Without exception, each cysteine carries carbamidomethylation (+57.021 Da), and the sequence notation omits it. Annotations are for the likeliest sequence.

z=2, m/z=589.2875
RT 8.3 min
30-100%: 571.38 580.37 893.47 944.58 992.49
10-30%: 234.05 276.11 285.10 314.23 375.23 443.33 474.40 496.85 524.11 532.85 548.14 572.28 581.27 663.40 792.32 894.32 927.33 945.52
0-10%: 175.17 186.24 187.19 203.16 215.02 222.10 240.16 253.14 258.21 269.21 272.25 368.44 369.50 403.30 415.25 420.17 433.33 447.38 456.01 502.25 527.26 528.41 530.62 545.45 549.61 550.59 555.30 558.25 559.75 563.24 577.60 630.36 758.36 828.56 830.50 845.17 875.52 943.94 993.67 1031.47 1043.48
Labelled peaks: 234.05 -> y2 +SK, 420.17 -> y4 +AD, 548.14 -> y5 +K, 663.40 -> y6 +D, 792.32 -> y7 +E, 893.47 -> y8 +T, 447.38 -> y8²⁺, 992.49 -> y9 +V, 496.85 -> y9²⁺, 186.24 -> b2 +NA, 285.10 -> b3 +V, 630.36 -> b6 +TED, 758.36 -> b7 +K, 944.58 -> b9 +AD, 1031.47 -> b10 +S, 875.52 -> y8-H2O, 927.33 -> b9-NH3, 580.37 -> precursor-H2O²⁺, 894.32 -> y8 M+1, 945.52 -> b9 M+1, 993.67 -> y9 M+1
Peptide candidates:
1. NAVTEDKADSK (prob. 99%)
Mods: none; Theoretical neutral mass: 1176.5622 Da; Error: -1.5 ppm; Explained intensity: 54%; Cleavages seen: 8 of 10; From protein: Uncharacterized protein SAV0385 (SAV0385, P60854); Observed mass: 1176.560 Da; Order not fixed by the main ion series: N1-A2, A8-D9

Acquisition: The analysed material came from Staphylococcus aureus subsp. aureus str. Newman. Conditions of this sample: strain: Newman; material: cells; medium: chemically defined medium without methionine; treatment: methionine addition after methionine deprivation; dose: 10 mM methionine; time: 240 min after methionine addition; method: Orbitrap Elite, label-free. The protein sample was treated with trypsin for digestion. Peptide fragmentation: CID. Fragment masses are of low resolution, good to about 0.5 m/z.